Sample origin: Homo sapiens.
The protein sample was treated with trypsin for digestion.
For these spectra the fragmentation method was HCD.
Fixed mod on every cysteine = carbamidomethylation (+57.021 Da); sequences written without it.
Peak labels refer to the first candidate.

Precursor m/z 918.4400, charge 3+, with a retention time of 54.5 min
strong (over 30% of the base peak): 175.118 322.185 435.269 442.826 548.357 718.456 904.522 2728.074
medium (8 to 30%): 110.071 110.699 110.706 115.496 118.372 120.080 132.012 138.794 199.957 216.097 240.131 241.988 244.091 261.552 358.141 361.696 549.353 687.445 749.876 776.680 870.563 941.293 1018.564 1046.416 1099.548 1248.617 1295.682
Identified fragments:
175.118	y1 +R
322.185	y2 +F
435.269	y3 +L
548.357	y4 +I
718.456	y6 +GI
904.522	y8 +GE
1018.564	y9 +N
1248.617	y11 +DD
1099.548	b10
216.097	int(NE-CO)
244.091	int(NE)
110.071	imm H
120.080	imm F
Assignment: FAHTN[Deamidated]VESLVNEYDDNGEGIILFR [55%]; alternatively FAHTNVESLVNEYDDNGEGIILFR at M+1 [25%]; alternatively FAHTNVESLVN[Deamidated]EYDDNGEGIILFR [10%]
Source protein: Protein disulfide-isomerase A3 (PDIA3, P30101)
Precursor neutral mass: 2752.298 Da